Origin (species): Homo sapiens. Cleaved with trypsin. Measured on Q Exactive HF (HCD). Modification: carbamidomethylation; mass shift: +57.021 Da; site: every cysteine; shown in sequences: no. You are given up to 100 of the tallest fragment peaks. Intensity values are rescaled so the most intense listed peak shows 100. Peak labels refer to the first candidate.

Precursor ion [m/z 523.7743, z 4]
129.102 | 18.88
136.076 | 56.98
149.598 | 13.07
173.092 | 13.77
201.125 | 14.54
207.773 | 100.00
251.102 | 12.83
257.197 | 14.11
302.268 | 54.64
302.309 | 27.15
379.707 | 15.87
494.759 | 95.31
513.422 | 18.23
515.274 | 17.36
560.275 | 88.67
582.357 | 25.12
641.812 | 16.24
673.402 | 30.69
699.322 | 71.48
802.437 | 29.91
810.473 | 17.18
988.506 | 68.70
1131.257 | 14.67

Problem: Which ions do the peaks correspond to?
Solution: 129.102: b2²⁺; 136.076: imm Y; 257.197: b2; 494.759: y8²⁺; 560.275: y9²⁺; 582.357: b5; 641.812: y10²⁺; 673.402: y5; 699.322: y11²⁺; 802.437: y6; 810.473: b7; 988.506: y8

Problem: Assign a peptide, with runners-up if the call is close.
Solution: KKPLDIDYMGEEQLREK
Certainty: 99%